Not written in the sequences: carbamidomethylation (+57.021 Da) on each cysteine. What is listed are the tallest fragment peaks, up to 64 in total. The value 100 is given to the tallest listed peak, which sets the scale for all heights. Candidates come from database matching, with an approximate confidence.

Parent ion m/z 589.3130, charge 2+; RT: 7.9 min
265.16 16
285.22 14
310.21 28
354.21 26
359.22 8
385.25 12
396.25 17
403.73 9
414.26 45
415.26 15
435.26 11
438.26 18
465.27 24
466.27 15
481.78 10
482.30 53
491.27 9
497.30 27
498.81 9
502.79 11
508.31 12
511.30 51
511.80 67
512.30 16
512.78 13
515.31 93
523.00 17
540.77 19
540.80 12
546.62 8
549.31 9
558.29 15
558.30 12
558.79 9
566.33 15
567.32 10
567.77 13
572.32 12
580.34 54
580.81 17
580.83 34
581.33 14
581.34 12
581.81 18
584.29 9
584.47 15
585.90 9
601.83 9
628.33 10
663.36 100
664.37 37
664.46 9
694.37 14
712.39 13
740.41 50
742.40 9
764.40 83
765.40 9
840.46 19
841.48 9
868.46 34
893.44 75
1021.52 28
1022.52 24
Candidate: GVKETPQQKY
Est. probability: 99%
Modified residues: none | Elemental formula: C52H84N14O17 | Calculated monoisotopic mass: 1176.6139 Da | Explained intensity: 54% | Cleavages seen: 7 of 9 | Protein: Dynactin subunit 2 (DCTN2, Q13561) | Residues: 94-103 | Taxon: Homo sapiens | Order not fixed by the main ion series: G1-V2, K9-Y10
Matched peaks: y2+ at 310.21, y3+ at 438.26, y4+ at 566.33, y5+ at 663.36, y6+ at 764.40, y7+ at 893.44, y8+ at 1021.52, y8++ at 511.30, b3+ at 285.22, b4+ at 414.26, b5+ at 515.31, b7+ at 740.41, b8+ at 868.46, y4-NH3+ at 549.31, b4-H2O+ at 396.25, b5-H2O+ at 497.30, p-H2O++ at 580.34, b4+ isotope at 415.26, y5+ isotope at 664.37, y6+ isotope at 765.40

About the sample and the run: The specimen is from Homo sapiens. Sample details: material: neural retina; clinical group: healthy (no visual impairment). The peptides come from proteins digested with chymotrypsin. Spectra from timsTOF Pro 2. Expect fragment mass errors of up to 0.5 m/z.